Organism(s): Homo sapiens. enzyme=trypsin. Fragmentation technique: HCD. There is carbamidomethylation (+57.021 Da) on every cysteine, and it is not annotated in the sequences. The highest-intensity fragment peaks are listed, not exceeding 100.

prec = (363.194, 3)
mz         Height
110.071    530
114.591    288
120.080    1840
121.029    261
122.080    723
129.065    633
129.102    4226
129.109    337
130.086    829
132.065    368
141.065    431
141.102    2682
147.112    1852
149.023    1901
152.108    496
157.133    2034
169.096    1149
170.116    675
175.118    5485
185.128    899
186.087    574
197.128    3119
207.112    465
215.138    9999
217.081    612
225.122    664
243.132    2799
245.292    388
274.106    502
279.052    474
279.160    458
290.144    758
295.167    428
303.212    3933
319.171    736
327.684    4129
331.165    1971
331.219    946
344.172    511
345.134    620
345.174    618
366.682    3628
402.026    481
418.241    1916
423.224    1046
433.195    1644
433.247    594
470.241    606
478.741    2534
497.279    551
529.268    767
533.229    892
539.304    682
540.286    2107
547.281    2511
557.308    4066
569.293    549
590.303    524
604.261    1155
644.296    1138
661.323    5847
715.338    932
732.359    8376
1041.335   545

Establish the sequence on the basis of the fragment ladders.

The precursor ion (m/z 363.194, charge 3+) has a neutral mass of 1086.560 Da.

Reading the y ions from the C-terminus, with water plus a proton (19.018) as the start:
y1 147.112: +128.094 = K
y2 303.212: +156.100 = R
y3 418.241: +115.029 = D
y4 547.281: +129.040 = E
y5 661.323: +114.042 = N
y6 732.359: +71.036 = A
The whole peptide (MH+) lies 355.21 above the last y ion, matching a gap, left open

The steps fix (355.21 Da)ANEDRK, where a mass stands for residues that they leave open.

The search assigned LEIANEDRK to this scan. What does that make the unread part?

- LEI: calculated 355.211, observed 355.21
Whole peptide: calculated 1086.567 Da, measured 1086.560.

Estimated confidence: confident, 99%
Matched peaks: 129.102 -> y1-H2O; 130.086 -> y1-NH3; 147.112 -> y1; 152.108 -> y2^2; 157.133 -> int(IA-CO); 185.128 -> int(IA); 186.087 -> int(AN); 215.138 -> a2; 225.122 -> b2-H2O; 243.132 -> b2; 303.212 -> y2; 331.165 -> y5^2; 366.682 -> y6^2; 418.241 -> y3; 423.224 -> y7^2; 478.741 -> y8-H2O^2; 529.268 -> y4-H2O; 547.281 -> y4; 644.296 -> y5-NH3; 661.323 -> y5; 715.338 -> y6-NH3; 732.359 -> y6